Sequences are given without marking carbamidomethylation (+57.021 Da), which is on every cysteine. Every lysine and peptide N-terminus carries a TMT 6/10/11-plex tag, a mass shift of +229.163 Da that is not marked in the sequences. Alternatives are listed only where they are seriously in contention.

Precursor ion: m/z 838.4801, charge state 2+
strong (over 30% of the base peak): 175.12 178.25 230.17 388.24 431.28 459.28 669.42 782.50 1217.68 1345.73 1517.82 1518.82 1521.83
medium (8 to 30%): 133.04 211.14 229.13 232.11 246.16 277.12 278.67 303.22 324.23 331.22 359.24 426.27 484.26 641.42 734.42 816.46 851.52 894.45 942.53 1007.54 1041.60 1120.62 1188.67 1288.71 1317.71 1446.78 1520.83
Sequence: TGAPLICVFELAR (prob. 99%)
Mods: only the fixed ones
Formula: C73[13C]4H127N18[15N]O20S
Mass error: +7.5 ppm
Matched intensity: 73%
Backbone bonds with an ion: 12 of 12
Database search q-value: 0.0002
Organism: Desulfitobacterium hafniense
Neutral mass: 1674.946 Da
Residues the ladder does not order: none
Peak labels: 133.04 imm C(cam); 175.12 y1; 211.14 int. PL; 229.13 y2-NH3; 230.17 intact tag; 246.16 y2; 277.12 int. FE; 303.22 a1; 324.23 int. PLI; 331.22 b1; 359.24 y3; 388.24 b2; 431.28 a3; 459.28 b3; 484.26 int. PLIC; 641.42 a5; 669.42 b5; 734.42 y6; 782.50 b6; 894.45 y7; 942.53 b7; 1007.54 y8; 1041.60 b8; 1120.62 y9; 1188.67 b9; 1217.68 y10; 1288.71 y11; 1317.71 b10; 1345.73 y12

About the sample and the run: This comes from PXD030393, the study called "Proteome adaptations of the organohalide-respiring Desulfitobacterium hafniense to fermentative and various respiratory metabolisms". The sample is from Desulfitobacterium hafniense DCB-2. The sample: strain: DCB-2; material: cells; extract: OFF-Gel peptide fraction; fraction: 07. The proteins were cleaved with trypsin. MS2 spectra: HCD, acquired on Orbitrap Fusion Lumos.